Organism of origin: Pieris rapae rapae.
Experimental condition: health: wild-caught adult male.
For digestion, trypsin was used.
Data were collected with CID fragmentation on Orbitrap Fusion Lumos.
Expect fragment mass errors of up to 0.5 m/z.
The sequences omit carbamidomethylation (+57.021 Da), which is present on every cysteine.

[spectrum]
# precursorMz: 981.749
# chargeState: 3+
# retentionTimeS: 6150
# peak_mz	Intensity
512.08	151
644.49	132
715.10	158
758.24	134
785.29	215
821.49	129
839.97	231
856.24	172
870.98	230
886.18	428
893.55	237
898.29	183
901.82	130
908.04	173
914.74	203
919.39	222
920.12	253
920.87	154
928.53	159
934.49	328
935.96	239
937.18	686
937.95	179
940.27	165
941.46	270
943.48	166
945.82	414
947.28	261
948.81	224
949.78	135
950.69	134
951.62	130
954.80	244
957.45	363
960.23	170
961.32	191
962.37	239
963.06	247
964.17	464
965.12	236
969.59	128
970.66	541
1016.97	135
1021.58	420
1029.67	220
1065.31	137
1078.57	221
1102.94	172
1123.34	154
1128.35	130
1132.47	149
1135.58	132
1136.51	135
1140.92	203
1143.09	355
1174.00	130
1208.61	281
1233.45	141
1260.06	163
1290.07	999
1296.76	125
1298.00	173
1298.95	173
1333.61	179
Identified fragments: 512.08 y4 | 785.29 y6 +CI | 886.18 y7 +T | 957.45 y8 +A | 1029.67 b17 2+ | 1298.00 b21 2+ or y21-H2O 2+
Best match: GCLPNLNM[Oxidation]FQDEYECVATCIYSSR, uncertain, 60%